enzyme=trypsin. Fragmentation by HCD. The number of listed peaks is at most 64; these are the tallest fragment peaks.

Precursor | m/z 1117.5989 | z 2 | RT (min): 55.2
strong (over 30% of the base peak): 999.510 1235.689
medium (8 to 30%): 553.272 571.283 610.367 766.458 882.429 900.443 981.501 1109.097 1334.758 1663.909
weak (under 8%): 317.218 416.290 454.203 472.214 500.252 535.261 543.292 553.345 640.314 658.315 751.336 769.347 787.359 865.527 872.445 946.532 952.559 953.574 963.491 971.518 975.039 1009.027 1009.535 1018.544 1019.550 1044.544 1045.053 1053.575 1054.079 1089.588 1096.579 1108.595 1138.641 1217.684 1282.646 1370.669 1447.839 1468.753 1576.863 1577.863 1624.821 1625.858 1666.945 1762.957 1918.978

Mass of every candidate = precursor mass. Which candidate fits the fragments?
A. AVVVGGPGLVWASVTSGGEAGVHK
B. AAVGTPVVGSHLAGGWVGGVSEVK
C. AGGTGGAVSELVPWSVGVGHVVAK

Answer: C

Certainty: 99%
Ion assignments:
317.218  y3+
416.290  y4+
454.203  b7-H2O+
472.214  b7+
543.292  a8+
553.272  b8-H2O+
553.345  y5+
571.283  b8+
610.367  y6+
640.314  b9-H2O+
658.315  b9+
766.458  y8+
769.347  b10-H2O+
787.359  b10+
865.527  y9+
872.445  a11+
882.429  b11-H2O+
900.443  b11+
952.559  y10+
971.518  a12+
981.501  b12-H2O+
999.510  b12+
1009.027  b22++
1009.535  b22++ 13C
1044.544  b23++
1045.053  y22-NH3++
1053.575  y22++
1054.079  y22++ 13C
1108.595  parent-H2O++
1109.097  parent-NH3++
1138.641  y11+
1217.684  y12-H2O+
1235.689  y12+
1282.646  b14+
1334.758  y13+
1447.839  y14+
1468.753  b16+
1576.863  y15+
1577.863  y15+ 13C
1624.821  b18+
1663.909  y16+